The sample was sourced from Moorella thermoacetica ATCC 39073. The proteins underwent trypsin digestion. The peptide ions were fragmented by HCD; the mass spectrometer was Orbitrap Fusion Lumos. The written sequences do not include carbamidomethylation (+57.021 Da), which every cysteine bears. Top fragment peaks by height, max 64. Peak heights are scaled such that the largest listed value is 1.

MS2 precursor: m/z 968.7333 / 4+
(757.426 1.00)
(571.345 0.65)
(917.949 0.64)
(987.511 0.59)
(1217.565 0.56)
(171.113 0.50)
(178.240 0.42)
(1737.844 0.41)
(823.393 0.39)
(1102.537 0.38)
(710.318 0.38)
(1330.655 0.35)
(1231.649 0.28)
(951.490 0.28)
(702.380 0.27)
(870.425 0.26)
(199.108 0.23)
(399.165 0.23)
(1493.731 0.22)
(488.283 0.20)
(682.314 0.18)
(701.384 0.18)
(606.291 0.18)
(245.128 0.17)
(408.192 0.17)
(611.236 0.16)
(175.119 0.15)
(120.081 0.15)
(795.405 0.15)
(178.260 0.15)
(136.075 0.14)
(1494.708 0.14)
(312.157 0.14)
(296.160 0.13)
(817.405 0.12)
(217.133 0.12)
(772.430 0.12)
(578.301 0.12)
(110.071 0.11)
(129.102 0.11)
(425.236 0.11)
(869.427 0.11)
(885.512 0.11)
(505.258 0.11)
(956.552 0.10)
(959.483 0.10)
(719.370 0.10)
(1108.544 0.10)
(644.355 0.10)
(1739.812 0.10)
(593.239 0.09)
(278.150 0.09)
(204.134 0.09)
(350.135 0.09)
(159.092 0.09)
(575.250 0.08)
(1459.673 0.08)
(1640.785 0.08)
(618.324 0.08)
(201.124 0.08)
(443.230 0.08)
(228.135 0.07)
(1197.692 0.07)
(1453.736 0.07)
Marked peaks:
| m/z | ion |
|---|---|
| 129.102 | y1-H2O |
| 204.134 | y2 |
| 575.250 | b5 |
| 772.430 | y8 |
| 885.512 | y9 |
| 956.552 | y10 |
| 1197.692 | y12 |
| 1459.673 | b13 |
Putative IDs:
- IM(+15.99)ENALTSNNNQIDAVVASNDSTAGGAIQALAAQNLAGK [60%]
Observed mass: 3870.904 Da